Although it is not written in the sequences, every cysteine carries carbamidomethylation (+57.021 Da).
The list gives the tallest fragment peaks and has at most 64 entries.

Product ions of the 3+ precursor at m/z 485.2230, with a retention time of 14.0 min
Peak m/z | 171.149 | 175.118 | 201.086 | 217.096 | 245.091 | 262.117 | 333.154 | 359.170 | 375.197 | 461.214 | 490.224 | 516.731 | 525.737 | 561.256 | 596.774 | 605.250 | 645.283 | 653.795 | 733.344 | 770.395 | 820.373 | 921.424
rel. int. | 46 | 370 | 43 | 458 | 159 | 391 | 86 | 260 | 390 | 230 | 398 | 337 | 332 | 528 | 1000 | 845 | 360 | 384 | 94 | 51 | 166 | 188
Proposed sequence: FNAAETSKDDAER
Estimated probability: 99%
Elemental formula: C59H92N18O25 | Theoretical neutral mass: 1452.6481 Da | Share of listed intensity explained: 89% | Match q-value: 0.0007
Peak labels: 175.118 -> y1, 375.197 -> y3, 490.224 -> y4, 605.250 -> y5, 733.344 -> y6, 820.373 -> y7, 921.424 -> y8, 461.214 -> y8++, 525.737 -> y9++, 561.256 -> y10++, 596.774 -> y11++, 653.795 -> y12++, 262.117 -> b2, 333.154 -> b3, 516.731 -> y9-H2O++, 645.283 -> y12-NH3++, 245.091 -> b2-NH3, 201.086 -> int. AE

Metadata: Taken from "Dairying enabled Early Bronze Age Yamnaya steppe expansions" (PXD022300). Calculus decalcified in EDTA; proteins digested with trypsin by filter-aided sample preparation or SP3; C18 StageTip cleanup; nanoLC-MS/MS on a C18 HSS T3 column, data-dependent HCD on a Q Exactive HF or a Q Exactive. Conditions of this sample: organism: Homo sapiens; material: dental calculus (ancient). Enzyme used for proteolysis: trypsin. Acquired on Q Exactive HF.